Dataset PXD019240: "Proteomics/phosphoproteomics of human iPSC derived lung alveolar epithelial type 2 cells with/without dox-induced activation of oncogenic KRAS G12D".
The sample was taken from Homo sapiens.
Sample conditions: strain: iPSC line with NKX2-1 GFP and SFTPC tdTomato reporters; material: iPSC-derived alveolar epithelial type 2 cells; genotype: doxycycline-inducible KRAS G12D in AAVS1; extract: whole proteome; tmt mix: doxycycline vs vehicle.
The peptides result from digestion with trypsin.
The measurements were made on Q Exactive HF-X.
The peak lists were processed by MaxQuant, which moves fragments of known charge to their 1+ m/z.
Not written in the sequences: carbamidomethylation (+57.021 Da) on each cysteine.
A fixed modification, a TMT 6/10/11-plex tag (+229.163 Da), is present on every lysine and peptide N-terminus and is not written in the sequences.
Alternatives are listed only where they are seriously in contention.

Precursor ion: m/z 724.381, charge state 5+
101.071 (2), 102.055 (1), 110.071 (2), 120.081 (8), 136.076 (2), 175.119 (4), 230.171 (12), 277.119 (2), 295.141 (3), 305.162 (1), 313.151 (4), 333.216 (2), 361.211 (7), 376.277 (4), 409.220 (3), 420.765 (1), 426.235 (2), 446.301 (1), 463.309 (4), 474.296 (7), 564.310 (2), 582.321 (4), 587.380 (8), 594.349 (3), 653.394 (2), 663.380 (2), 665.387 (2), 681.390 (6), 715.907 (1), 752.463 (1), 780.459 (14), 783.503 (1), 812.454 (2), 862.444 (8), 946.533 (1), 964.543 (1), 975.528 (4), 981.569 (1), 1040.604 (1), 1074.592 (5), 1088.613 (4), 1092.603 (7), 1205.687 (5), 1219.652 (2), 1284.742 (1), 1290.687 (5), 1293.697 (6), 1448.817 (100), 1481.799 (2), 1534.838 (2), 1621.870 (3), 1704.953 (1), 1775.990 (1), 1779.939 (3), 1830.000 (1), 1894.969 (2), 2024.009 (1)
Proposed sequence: QHSVVPSQIFELEDGTSSYKDFAMSK
Posterior probability: 0.99
Chemical formula: C153[13C]12H256N35[15N]3O50S | Calculated monoisotopic mass: 3616.8692 Da | Share of listed intensity explained: 40% | Backbone bonds with an ion: 18 of 25 | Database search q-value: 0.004 | Protein: Heterogeneous nuclear ribonucleoprotein L-like (HNRNPLL, Q8WVV9) | Residues: 409-434 | Species: Homo sapiens | Observed mass: 3616.869 Da | Stretches of unproven order: Q1-S3, P6-S7, F10-E11, G15-T16, S18-Y19, K20-D21
Peak assignments: y1 = 376.277; y2 = 463.309; y3 = 594.349; y4 = 665.387; y5 = 812.454; y7 = 1284.742; y9 = 1534.838; y10 = 1621.870; y12 = 1779.939; y13 = 1894.969; y14 = 2024.009; b3 = 582.321; b4 = 681.390; b5 = 780.459; b7 = 964.543; b8 = 1092.603; b9 = 1205.687; b11 = 1481.799; b3-H2O = 564.310; b4-H2O = 663.380; b7-H2O = 946.533; b8-H2O = 1074.592; a4 = 653.394; a5 = 752.463; int(PSQ-H2O) = 295.141; int(PSQ) = 313.151; int(PSQI) = 426.235; immonium Q = 101.071; immonium E = 102.055; immonium H = 110.071; immonium F = 120.081; immonium Y = 136.076; tag ion = 230.171